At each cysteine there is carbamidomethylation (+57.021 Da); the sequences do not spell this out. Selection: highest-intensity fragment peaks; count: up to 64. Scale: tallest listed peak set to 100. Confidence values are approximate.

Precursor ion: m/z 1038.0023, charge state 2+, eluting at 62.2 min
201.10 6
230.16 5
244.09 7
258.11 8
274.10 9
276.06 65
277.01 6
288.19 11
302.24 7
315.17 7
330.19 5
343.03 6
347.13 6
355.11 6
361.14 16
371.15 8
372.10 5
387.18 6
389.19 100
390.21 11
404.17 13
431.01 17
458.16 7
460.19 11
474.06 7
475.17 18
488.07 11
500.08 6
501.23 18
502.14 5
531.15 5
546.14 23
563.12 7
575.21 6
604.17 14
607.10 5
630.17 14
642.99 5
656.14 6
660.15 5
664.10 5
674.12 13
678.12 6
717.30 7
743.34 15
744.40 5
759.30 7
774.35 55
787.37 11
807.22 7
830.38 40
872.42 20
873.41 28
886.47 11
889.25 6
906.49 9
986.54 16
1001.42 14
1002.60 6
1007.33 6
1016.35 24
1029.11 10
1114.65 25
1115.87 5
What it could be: {"CDLVSEQELEQ(+0.98)LENVLR": "80%", "CDLVSEQELEQLEN(+0.98)VLR": "10%"}
Same sequence; the site is what is uncertain.
Species: Bacillus subtilis | Observed mass: 2073.990 Da
Explained peaks (top candidate): y(2) = 288.19, y(3) = 387.18, y(4) = 501.23, y(5) = 630.17, y(6) = 743.34, y(7) = 872.42, y(8) = 1001.42, y(9) = 1114.65, b(2) = 276.06, b(3) = 389.19, b(4) = 488.07, b(5) = 575.21, b(2)-H2O = 258.11, b(3)-H2O = 371.15, a(3) = 361.14, a(4) = 460.19, parent-H2O++ = 1029.11, b(3) M+1 = 390.21, y(4) M+1 = 502.14, y(6) M+1 = 744.40, y(8) M+1 = 1002.60

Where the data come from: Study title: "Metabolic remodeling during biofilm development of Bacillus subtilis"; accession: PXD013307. This sample is of Bacillus subtilis subsp. subtilis NCIB 3610 = ATCC 6051 = DSM 10 origin. Sample conditions: strain: NCIB 3610; material: pellicle biofilm cells; time: 28 h. enzyme=trypsin. Ion dissociation was performed by HCD. The fragment scans are low resolution (about ±0.5 m/z).